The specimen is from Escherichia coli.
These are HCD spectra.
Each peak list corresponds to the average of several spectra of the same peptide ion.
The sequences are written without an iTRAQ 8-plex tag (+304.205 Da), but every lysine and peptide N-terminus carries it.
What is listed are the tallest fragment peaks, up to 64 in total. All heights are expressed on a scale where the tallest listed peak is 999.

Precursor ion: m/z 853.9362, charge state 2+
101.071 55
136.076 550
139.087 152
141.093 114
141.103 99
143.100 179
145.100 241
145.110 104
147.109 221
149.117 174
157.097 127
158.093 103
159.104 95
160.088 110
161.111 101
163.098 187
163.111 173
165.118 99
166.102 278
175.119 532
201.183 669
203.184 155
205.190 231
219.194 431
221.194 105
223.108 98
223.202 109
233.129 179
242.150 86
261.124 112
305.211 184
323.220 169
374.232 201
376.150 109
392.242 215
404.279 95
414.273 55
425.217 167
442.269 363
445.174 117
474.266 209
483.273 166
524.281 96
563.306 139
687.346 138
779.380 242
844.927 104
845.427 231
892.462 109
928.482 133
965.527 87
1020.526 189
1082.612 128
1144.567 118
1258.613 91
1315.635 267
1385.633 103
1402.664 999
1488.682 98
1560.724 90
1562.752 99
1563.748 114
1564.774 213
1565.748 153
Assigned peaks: 101.071 (Imm-Q), 136.076 (Imm-Y), 158.093 (y1-NH3), 175.119 (y1), 305.211 (cleaved tag), 392.242 (b1), 425.217 (y3), 524.281 (y4), 563.306 (b3), 687.346 (y5), 779.380 (b5), 844.927 (prec-H2O²⁺), 845.427 (prec-NH3²⁺), 892.462 (b6), 928.482 (y7), 1020.526 (b7), 1144.567 (y9), 1258.613 (y10), 1315.635 (y11)
Call: SGNSELQYVSYR, 0.99
Share of listed intensity explained: 31% | Bond coverage: 9 of 11 | Protein: DNA-directed RNA polymerase subunit beta (rpoB, P0A8V2) | Location: 63-74 | Organism: Escherichia coli